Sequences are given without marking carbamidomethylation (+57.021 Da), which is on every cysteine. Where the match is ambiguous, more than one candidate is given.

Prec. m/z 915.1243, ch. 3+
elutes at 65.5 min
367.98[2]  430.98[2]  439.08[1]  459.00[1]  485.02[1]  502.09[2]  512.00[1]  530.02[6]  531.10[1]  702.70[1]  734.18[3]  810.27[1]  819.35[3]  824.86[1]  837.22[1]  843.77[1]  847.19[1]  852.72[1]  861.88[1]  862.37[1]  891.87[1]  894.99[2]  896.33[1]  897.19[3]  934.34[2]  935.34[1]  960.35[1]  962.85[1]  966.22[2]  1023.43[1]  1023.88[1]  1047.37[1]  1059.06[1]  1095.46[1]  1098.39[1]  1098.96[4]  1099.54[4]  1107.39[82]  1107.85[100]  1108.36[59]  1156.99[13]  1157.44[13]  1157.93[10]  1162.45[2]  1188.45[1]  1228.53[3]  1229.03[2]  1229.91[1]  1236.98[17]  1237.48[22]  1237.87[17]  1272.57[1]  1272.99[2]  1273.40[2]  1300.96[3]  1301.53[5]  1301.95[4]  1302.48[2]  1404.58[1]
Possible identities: {"AAGACVPADVQALDKNDIDTNTVSLGK": 0.99}
Calculated mass: 2742.3494 Da | Precursor mass error: +0.6 ppm | Matched intensity: 37% | Bonds covered: 7 of 26 | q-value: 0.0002 | Neutral mass: 2742.351 Da | Order not shown by the fragments: G3-A4, P7-D9, V10-K15, N16-D19, T20-K27
Ions assigned: 430.98 [b5] | 530.02 [b6] | 531.10 [b6 M+1] | 734.18 [b15(2+)] | 819.35 [y8] | 966.22 [y18(2+)] | 1107.85 [y21(2+)] | 1156.99 [y22(2+)] | 1237.48 [y23(2+)] | 1301.53 [y25(2+)]

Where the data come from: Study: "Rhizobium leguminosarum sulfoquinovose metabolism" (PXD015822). Biological source: Rhizobium cf. leguminosarum. Sample conditions: material: whole cell lysate; treatment: sulfoquinovose. Enzyme used for proteolysis: trypsin. The instrument was LTQ Orbitrap Elite, and the fragmentation method was CID. Fragment masses are of low resolution, good to about 0.5 m/z.